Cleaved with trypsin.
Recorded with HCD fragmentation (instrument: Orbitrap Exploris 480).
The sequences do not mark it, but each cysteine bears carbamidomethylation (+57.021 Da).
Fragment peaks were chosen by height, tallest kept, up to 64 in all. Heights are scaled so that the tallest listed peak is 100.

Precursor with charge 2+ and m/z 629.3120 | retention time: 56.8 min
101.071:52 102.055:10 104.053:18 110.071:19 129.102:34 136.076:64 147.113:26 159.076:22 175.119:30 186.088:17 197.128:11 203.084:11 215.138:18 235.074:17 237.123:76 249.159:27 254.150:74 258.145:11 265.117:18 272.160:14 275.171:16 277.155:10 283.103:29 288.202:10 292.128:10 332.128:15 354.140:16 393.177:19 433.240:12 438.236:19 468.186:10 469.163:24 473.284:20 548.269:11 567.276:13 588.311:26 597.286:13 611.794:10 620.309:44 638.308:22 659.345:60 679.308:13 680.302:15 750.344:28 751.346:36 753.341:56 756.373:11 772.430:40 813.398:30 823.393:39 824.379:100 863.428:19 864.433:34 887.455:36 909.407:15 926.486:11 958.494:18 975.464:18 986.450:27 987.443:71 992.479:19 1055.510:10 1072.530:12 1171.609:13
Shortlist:
  QGNADIADLNAR | secure
Mods: none
Mass error: -1.2 ppm
Matched intensity: 27%
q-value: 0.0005
Observed mass: 1256.609 Da
Stretches of unproven order: Q1-G2, L9-A11
Explained peaks: {"a1": 101.071, "y1": 175.119, "b2": 186.088, "b3-NH3": 283.103, "b4-NH3": 354.140, "b5-H2O": 468.186, "b5-NH3": 469.163, "y4": 473.284, "y5": 588.311, "p-H2O 2+": 620.309, "y6": 659.345, "y7": 772.430, "y8": 887.455, "y9": 958.494, "y10-NH3": 1055.510, "y10": 1072.530}
Probably mixed in: TYQIAMDGTQK (2+, m/z 628.31): y1 147.113, b2 265.117, y2 275.171, b3 393.177, y4 433.240, y5 548.269, y6 679.308, y7 750.344, y8 863.428